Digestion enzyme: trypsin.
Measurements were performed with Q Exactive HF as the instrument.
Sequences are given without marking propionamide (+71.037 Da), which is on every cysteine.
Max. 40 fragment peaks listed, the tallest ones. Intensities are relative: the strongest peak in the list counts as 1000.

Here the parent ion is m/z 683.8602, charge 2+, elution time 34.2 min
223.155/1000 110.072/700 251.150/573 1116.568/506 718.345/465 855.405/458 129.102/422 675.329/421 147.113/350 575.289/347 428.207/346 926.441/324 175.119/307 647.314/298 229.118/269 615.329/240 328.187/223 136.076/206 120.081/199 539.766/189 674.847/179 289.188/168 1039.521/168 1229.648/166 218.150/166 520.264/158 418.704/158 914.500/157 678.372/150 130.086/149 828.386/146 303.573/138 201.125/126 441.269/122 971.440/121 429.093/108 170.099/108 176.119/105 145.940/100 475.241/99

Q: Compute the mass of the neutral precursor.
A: Taking the proton mass 1.00728 off the m/z and then multiplying by 2 gives 1365.706 Da.

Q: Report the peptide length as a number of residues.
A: Peptide length = 12 residues.

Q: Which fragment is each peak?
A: 147.113: y1, 218.150: y2, 289.188: y3, 678.372: y6, 914.500: y8, 1116.568: y10, 1229.648: y11, 615.329: y11^2, 251.150: b2, 418.704: b7^2, 475.241: b8^2, 539.766: b9^2, 575.289: b10^2, 129.102: y1-H2O, 130.086: y1-NH3, 201.125: y2-NH3, 223.155: a2, 674.847: prec-H2O^2, 110.072: imm H, 120.081: imm F

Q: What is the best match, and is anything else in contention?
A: HISDHVFLEAAK
Assignment confidence: 99%